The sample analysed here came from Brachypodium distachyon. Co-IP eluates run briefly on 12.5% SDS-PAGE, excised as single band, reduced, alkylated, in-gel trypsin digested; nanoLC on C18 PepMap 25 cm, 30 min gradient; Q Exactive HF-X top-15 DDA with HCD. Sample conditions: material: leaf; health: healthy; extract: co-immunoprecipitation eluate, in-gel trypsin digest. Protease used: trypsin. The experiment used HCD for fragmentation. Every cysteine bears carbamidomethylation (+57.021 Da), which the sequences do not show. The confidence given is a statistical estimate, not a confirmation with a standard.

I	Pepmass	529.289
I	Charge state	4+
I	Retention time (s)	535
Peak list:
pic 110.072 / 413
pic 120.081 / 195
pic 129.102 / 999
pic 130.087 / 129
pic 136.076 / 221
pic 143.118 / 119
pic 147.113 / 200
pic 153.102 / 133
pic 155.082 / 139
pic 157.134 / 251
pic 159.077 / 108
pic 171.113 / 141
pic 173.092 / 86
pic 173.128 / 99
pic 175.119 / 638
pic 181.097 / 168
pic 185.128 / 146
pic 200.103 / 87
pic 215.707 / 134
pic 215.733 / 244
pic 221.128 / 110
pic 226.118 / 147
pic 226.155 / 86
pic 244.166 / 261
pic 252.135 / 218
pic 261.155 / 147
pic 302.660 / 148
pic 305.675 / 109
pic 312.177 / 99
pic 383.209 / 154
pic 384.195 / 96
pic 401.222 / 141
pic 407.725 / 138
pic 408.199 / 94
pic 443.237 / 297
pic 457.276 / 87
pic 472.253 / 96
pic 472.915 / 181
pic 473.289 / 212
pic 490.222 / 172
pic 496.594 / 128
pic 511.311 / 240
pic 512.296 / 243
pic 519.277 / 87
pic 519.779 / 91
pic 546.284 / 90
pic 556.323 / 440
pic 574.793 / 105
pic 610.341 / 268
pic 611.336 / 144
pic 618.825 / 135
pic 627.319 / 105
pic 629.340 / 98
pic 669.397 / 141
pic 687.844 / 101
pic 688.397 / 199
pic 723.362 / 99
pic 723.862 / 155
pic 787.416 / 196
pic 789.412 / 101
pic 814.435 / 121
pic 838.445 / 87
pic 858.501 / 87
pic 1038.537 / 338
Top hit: RAQSLLAAGAHPTAAADSLHR (highly likely, 90%)
Modified residues: none | Monoisotopic mass: 2113.1141 Da | Taxon: Brachypodium distachyon
Peak labels: {"imm. H": 110.072, "y1": 175.119, "AAG internal": 200.103, "y2": 312.177, "b4": 443.237, "y4": 512.296, "y10(2+)": 519.779, "b5": 556.323, "y5": 627.319, "b13-17(2+)": 629.340, "b6": 669.397, "y14(2+)": 687.844, "y15(2+)": 723.362, "y15(2+) M+1": 723.862, "y10": 1038.537}